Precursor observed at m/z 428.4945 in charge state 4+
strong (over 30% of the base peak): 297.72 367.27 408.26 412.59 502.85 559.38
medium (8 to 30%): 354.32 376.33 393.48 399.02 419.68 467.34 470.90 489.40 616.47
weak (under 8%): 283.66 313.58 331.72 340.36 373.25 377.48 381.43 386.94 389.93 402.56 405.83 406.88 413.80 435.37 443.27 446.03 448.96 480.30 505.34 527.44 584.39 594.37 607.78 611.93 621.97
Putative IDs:
  (tmt)-HLNLAM(ox)C(cam)HLK(tmt) (0.99)
Mods: a TMT 6/10/11-plex tag on the N-terminus, oxidation on M6, carbamidomethylation on C7 and a TMT 6/10/11-plex tag on K10
Precursor error: +0.8 ppm
Protein: Peptidyl-prolyl cis-trans isomerase FKBP4 (FKBP4, Q02790)
Protein's organism: Homo sapiens
Precursor neutral mass: 1709.949 Da
Fragment ions:
b3++	297.72
b4++	354.32
b1	367.27
y1	376.33
y1 iso1	377.48
b8+++	408.26
y5++	467.34
b2	480.30
y2	489.40
y6++	502.85
y7++	559.38
b3	594.37
y8++	616.47

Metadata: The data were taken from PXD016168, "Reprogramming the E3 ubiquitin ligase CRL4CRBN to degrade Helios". Source organism: Homo sapiens. Experimental condition: run type: fraction series; strain: Jurkat; material: cells; health: T-cell acute lymphoblastic leukemia cell line; time: 4 hours; tmt channels: vehicle (DMSO) x3, ALV1 1 µM, ALV2 1 µM; fraction: 9. The protease used was trypsin. Fragmentation by CID; spectra measured on Orbitrap Fusion Lumos. MS2 resolution: low (0.5 m/z tolerance).